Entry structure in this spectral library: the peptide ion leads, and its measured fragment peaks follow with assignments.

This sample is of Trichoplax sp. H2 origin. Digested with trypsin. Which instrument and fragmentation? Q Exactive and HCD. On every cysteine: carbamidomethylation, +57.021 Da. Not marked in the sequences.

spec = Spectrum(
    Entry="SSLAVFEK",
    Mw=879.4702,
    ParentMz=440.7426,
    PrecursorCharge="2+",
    peaks=[(70.066, 0.189), (72.081, 0.670, "imm(V)"), (84.045, 0.109, "imm(E-H2O)"), (84.081, 0.240, "imm(K-NH3)"), (86.097, 1.000, "imm(L/I)"), (96.757, 0.070), (101.071, 0.059), (102.055, 0.138, "imm(E)"), (110.071, 0.072), (120.081, 0.308, "imm(F)"), (129.066, 0.130), (129.102, 0.271, "y1-H2O"), (130.086, 0.138, "y1-NH3"), (136.075, 0.256), (143.118, 0.030), (147.076, 0.173, "a2"), (147.113, 0.266, "y1"), (157.061, 0.029, "b2-H2O"), (157.133, 0.047, "int. LA-CO"), (169.134, 0.024), (173.128, 0.199, "int. SL-CO"), (175.071, 0.115, "b2"), (175.119, 0.087), (185.128, 0.051, "int. LA"), (187.144, 0.026), (197.128, 0.025), (199.181, 0.064), (201.123, 0.092, "int. SL"), (226.154, 0.051), (227.175, 0.032), (229.118, 0.025), (244.165, 0.330), (249.122, 0.031), (258.144, 0.047, "y2-H2O"), (270.144, 0.056, "b3-H2O"), (294.181, 0.053), (387.199, 0.023), (423.224, 0.098, "y3"), (522.292, 0.090, "y4"), (593.329, 0.105, "y5")]
)
Est. probability: 99%

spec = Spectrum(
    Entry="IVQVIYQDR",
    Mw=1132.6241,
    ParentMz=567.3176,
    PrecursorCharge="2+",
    peaks=[(84.045, 0.195, "imm(Q-NH3)"), (84.081, 0.253), (86.097, 1.000, "imm(L/I)"), (87.056, 0.134), (88.040, 0.069, "imm(D)"), (96.755, 0.062), (101.071, 0.163, "imm(Q)"), (102.055, 0.058), (110.071, 0.089), (120.081, 0.202), (129.102, 0.371), (130.086, 0.102), (132.076, 0.054), (133.043, 0.064), (136.076, 0.347, "imm(Y)"), (147.113, 0.229), (157.097, 0.144), (158.092, 0.056, "y1-NH3"), (171.149, 0.189), (175.118, 0.200, "y1"), (185.092, 0.031), (185.165, 0.294, "a2"), (200.139, 0.116, "int. VQ-CO"), (201.124, 0.059), (213.160, 0.127, "b2"), (218.150, 0.111), (228.135, 0.102, "int. VQ"), (233.091, 0.065), (244.165, 0.059), (278.113, 0.066), (341.218, 0.133, "b3"), (452.235, 0.101, "y7-H2O++"), (454.743, 0.031), (516.287, 0.073), (581.267, 0.128, "y4"), (629.373, 0.123), (655.304, 0.052), (694.353, 0.170, "y5"), (793.420, 0.131, "y6"), (921.473, 0.094, "y7")]
)
Est. probability: 99%

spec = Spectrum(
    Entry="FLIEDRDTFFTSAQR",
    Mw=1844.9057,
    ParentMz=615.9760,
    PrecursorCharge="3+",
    peaks=[(86.097, 0.834, "imm(L/I)"), (96.757, 0.103), (101.071, 0.054, "imm(Q)"), (101.108, 0.051), (102.055, 0.073, "imm(E)"), (110.072, 0.511), (120.081, 1.000, "imm(F)"), (129.102, 0.881), (130.086, 0.080), (136.076, 0.099), (147.113, 0.153), (175.119, 0.179, "y1"), (197.165, 0.083), (199.180, 0.053), (200.139, 0.052), (201.124, 0.057), (229.118, 0.066), (233.165, 0.335, "a2"), (242.186, 0.070), (245.077, 0.053, "int. ED"), (261.159, 0.133, "b2"), (275.170, 0.099), (374.119, 0.096), (388.255, 0.076), (445.747, 0.125), (461.247, 0.069, "y4"), (525.314, 0.106), (562.295, 0.077, "y5"), (640.340, 0.076), (672.320, 0.070, "y11++"), (709.364, 0.084, "y6"), (736.846, 0.089), (753.426, 0.111), (793.385, 0.371, "y13++"), (802.407, 0.063), (849.938, 0.101), (850.422, 0.084), (856.430, 0.082, "y7"), (858.937, 0.065), (890.479, 0.091)]
)
Est. probability: 99%

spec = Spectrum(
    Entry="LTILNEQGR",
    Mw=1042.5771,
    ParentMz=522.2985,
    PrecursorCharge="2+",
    peaks=[(74.060, 0.041, "imm(T)"), (84.045, 0.088, "imm(E-H2O)"), (84.081, 0.074), (86.097, 1.000, "imm(L/I)"), (101.071, 0.037, "imm(Q)"), (102.055, 0.057, "imm(E)"), (110.071, 0.285), (120.081, 0.086), (129.102, 0.145), (136.076, 0.297), (138.067, 0.039), (142.123, 0.046), (147.113, 0.048), (175.119, 0.110, "y1"), (183.113, 0.041), (187.144, 0.220, "a2"), (197.128, 0.095, "b2-H2O"), (199.180, 0.065, "int. IL-CO"), (201.123, 0.040), (215.139, 0.192, "b2"), (223.155, 0.245), (227.175, 0.038, "int. IL"), (251.150, 0.122), (300.062, 0.044), (301.058, 0.040), (302.060, 0.048), (310.212, 0.131, "b3-H2O"), (360.198, 0.055, "y3"), (449.213, 0.040), (466.241, 0.059), (489.241, 0.051, "y4"), (578.255, 0.083), (595.283, 0.093), (603.284, 0.246, "y5"), (677.324, 0.083), (716.368, 0.261, "y6"), (758.343, 0.075), (793.419, 0.181), (829.451, 0.149, "y7"), (906.502, 0.048)]
)
Est. probability: 99%